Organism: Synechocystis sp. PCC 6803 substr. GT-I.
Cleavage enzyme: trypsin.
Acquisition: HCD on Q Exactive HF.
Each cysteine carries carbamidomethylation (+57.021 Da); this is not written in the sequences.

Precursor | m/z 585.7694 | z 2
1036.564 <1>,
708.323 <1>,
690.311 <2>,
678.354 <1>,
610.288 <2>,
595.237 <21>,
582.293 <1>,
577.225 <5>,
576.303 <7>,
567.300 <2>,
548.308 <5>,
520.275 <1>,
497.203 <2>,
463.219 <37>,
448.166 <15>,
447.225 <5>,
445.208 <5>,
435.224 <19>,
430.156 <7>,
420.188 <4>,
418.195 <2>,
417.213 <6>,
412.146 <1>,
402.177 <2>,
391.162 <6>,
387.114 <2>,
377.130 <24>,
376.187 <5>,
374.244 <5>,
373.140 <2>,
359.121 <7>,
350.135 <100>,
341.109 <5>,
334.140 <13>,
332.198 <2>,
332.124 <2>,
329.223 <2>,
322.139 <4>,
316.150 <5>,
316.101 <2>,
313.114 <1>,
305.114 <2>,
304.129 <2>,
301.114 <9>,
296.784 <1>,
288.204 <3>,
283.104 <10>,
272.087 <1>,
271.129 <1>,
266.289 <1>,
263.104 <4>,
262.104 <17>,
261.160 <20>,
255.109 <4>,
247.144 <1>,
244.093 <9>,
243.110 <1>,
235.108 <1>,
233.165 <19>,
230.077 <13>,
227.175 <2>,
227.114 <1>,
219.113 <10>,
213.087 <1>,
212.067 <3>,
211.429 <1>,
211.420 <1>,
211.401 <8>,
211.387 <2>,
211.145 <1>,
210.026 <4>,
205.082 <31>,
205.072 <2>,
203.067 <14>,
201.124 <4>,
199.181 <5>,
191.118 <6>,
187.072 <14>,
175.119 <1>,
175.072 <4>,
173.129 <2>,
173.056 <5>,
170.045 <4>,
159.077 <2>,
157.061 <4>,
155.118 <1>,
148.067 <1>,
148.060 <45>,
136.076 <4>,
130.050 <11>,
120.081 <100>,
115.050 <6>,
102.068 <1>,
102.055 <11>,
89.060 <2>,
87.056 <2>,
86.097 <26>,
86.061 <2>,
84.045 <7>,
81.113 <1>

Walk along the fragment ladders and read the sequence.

The 2+ precursor ion, m/z 585.7694, has neutral mass 1169.524 Da.

y ions, from the C-terminus, starting at water plus a proton (19.018):
y1 148.060: +129.042 = E
y2 205.082: +57.022 = G
y3 262.104: +57.022 = G
y4 377.130: +115.026 = D
y5 448.166: +71.036 = A
y6 595.237: +147.071 = F
y7 708.323: +113.086 = L/I
Subtract the last y ion from the whole peptide (MH+): 462.21 = a stretch that the mass alone does not identify

Start at 1.007 (a proton) and follow the b series from the N-terminus:
b2 203.067: +202.060 = possibly A + M, or D + S
b3 350.135: +147.068 = F
b4 463.219: +113.084 = L/I
b5 576.303: +113.084 = L/I

From these steps alone: (202.060 Da)FLLFADGGE. Any L could be I.

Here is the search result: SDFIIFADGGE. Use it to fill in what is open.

202.060 Da is SD, whose residues add up to 202.059.
Its calculated mass is 1169.524 Da, and the precursor gives 1169.524.

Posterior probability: 99%
Marked peaks: 148.060 y1 | 205.082 y2 | 262.104 y3 | 377.130 y4 | 448.166 y5 | 595.237 y6 | 708.323 y7 | 203.067 b2 | 350.135 b3 | 463.219 b4 | 576.303 b5 | 130.050 y1-H2O | 187.072 y2-H2O | 244.093 y3-H2O | 359.121 y4-H2O | 430.156 y5-H2O | 577.225 y6-H2O | 690.311 y7-H2O | 332.124 b3-H2O | 445.208 b4-H2O | 175.072 a2 | 322.139 a3 | 435.224 a4 | 548.308 a5 | 87.056 internal-GG-CO | 115.050 internal-GG | 173.056 internal-DG | 191.118 internal-FA-CO | 199.181 internal-II-CO | 219.113 internal-FA | 227.175 internal-II | 230.077 internal-DGG | 233.165 internal-FI-CO | 235.108 internal-DF-CO | 261.160 internal-FI | 263.104 internal-DF | 301.114 internal-ADGG | 332.198 internal-IFA | 334.140 internal-FAD | 374.244 internal-FII | 376.187 internal-DFI | 391.162 internal-FADG | 447.225 internal-IFAD | 84.045 imm E-H2O | 86.097 imm L/I | 102.055 imm E | 120.081 imm F